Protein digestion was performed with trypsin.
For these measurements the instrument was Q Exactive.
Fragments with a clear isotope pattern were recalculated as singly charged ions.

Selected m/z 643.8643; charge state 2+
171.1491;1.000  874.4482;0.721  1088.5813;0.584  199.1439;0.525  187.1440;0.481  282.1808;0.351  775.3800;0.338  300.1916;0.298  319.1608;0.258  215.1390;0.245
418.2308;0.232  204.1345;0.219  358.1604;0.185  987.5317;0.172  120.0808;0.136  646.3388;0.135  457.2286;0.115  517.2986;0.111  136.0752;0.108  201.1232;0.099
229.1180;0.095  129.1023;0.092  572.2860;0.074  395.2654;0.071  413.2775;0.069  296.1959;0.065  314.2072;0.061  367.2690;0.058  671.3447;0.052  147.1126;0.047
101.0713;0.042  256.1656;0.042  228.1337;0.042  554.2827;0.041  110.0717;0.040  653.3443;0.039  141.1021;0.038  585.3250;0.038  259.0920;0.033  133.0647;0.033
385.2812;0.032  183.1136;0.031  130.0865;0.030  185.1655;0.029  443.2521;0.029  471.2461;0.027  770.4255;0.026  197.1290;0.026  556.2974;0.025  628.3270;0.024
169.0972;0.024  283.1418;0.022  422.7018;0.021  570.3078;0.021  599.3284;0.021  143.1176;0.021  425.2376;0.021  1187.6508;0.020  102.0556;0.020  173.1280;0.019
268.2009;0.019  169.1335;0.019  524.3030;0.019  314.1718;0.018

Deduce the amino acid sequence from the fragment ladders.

The uncharged mass of the precursor at m/z 643.8643 (2+) is 1285.714 Da.

The y ladder begins at 19.018 (water plus a proton) and is read from the C-terminus:
y1 147.1126: +128.0948 = K
y2 204.1345: +57.0219 = G
y3 319.1608: +115.0263 = D
y4 418.2308: +99.0700 = V
y5 517.2986: +99.0678 = V
y6 646.3388: +129.0402 = E
y7 775.3800: +129.0412 = E
y8 874.4482: +99.0682 = V
y9 987.5317: +113.0835 = L/I
y10 1088.5813: +101.0496 = T
y11 1187.6508: +99.0695 = V
Going from the last y ion to the whole peptide (MH+): 99.07 = V

The b ladder begins at 1.007 (a proton) and is read from the N-terminus:
b2 199.1439: +198.1366 = a mass that would fit V + V
b3 300.1916: +101.0477 = T
b4 413.2775: +113.0859 = L/I
b? 770.4255: +357.1480 = a gap, not read here

This spectrum was matched to VVTIVEEVVDGK, which has a computed mass of 1285.713 Da. The mass differences alone cannot distinguish L from I.

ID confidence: 0.99
Annotated peaks: {"y1 +K": 147.11, "y2 +G": 204.13, "y3 +D": 319.16, "y4 +V": 418.23, "y5 +V": 517.30, "y6 +E": 646.34, "y7 +E": 775.38, "y8 +V": 874.45, "y9 +I": 987.53, "y10 +T": 1088.58, "y11 +V": 1187.65, "b2 +VV": 199.14, "b3 +T": 300.19, "b4 +I": 413.28, "b7 +VEE": 770.43, "y1-18": 129.10, "y1-17": 130.09, "y6-18": 628.33, "y11-18^2+": 585.33, "b3-18": 282.18, "b4-18": 395.27, "a2": 171.15, "a4": 385.28, "VT-28 internal": 173.13, "VT-18 internal": 183.11, "TI-28 internal": 187.14, "TI-18 internal": 197.13, "VT internal": 201.12, "TI internal": 215.14, "VE internal": 229.12, "EE internal": 259.09, "VTI-18 internal": 296.20, "VVD internal": 314.17, "VTI internal": 314.21, "VEE internal": 358.16, "TIVE internal": 443.25, "VEEV internal": 457.23, "IVEE internal": 471.25, "E immonium": 102.06}